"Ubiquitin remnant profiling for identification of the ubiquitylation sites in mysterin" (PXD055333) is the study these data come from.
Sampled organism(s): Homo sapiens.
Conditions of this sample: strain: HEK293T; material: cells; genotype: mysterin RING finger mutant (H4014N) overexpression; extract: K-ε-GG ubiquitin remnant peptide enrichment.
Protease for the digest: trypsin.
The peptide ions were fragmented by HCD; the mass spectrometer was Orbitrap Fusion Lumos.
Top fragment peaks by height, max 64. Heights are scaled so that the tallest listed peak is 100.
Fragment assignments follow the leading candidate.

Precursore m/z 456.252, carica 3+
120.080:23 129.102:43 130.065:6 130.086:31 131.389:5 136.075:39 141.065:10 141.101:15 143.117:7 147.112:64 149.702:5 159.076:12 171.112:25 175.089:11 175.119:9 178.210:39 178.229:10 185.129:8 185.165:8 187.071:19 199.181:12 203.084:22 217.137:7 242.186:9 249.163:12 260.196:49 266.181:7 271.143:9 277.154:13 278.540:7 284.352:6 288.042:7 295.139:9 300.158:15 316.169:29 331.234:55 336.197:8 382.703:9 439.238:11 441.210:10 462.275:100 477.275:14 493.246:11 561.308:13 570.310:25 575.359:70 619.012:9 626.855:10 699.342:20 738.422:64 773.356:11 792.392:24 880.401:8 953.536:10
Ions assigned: 147.112 = y1 +K, 260.196 = y2 +L, 331.234 = y3 +A, 462.275 = y4 +M, 575.359 = y5 +L, 738.422 = y6 +Y, 171.112 = b2 +LG, 300.158 = b3 +E, 792.392 = b6 +SK(+114.04)Y, 129.102 = y1-18, 130.086 = y1-17, 242.186 = y2-18, 143.117 = a2, 159.076 = internal GE-28, 175.089 = internal MA-28, 185.129 = internal AL, 187.071 = internal GE, 203.084 = internal MA, 277.154 = internal YL, 316.169 = internal LMA, 136.075 = Imm-Y
What it could be:
1. LGESK(+114.04)YLMALK, probability 0.99
Molecular formula: C61H103N15O18S
Calculated monoisotopic mass: 1365.7326 Da
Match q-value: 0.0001
Protein match: Methionine aminopeptidase 2 (METAP2, P50579)
Position in protein: 423-433
Organism: Homo sapiens
Stretches of unproven order: L1-G2, S4-K5